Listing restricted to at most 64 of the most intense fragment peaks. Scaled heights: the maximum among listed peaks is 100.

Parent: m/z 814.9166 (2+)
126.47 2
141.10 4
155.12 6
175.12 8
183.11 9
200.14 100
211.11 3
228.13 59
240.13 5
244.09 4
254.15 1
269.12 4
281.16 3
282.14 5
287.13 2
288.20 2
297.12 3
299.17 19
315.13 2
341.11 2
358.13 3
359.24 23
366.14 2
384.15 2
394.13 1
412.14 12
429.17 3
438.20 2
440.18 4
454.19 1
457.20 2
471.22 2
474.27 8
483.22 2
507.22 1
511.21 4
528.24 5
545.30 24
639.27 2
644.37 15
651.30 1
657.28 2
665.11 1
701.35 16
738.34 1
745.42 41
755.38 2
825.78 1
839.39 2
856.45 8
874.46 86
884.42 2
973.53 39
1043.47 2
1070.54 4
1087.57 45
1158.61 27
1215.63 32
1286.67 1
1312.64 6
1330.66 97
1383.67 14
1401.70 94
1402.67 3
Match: NIAN(deam)GANVETVADALR
Confidence in the match: 99%
Modifications: deamidation on N4
Molecular formula: C67H113N21O26
Calculated mass: 1627.8166 Da
Precursor error: +1.3 ppm
Bonds covered: 14 of 15
Source protein: Non-repetitive nucleoporin (SMACR_01145, A0A8S8ZP08)
Protein positions: 859-874
Residues the ladder does not order: N1-I2
Matched peaks:
175.12 y1
200.14 a2
211.11 b2-17
228.13 b2
244.09 AN(deam)G internal
281.16 b3-18
282.14 b3-17
288.20 y2
299.17 b3
315.13 AN(deam)GA internal
358.13 N(deam)GAN internal
359.24 y3
454.19 b5-17
471.22 b5
474.27 y4
545.30 y5
639.27 b7-17
644.37 y6
701.35 y14^2
738.34 b8-17
745.42 y7
755.38 b8
856.45 y8-18
874.46 y8
884.42 b9
973.53 y9
1070.54 y10-17
1087.57 y10
1158.61 y11
1215.63 y12
1312.64 y13-18
1330.66 y13
1401.70 y14

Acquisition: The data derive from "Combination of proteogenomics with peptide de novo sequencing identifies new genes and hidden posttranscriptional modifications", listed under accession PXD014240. The specimen is from Sordaria macrospora. Experimental condition: strain: R19027 (wild type); genotype: wild type; genome: PRJNA391581; material: mycelium; time: 7 days; medium: BMM liquid medium; method: trypsin digestion, pH 8. Proteins were cut into peptides with trypsin.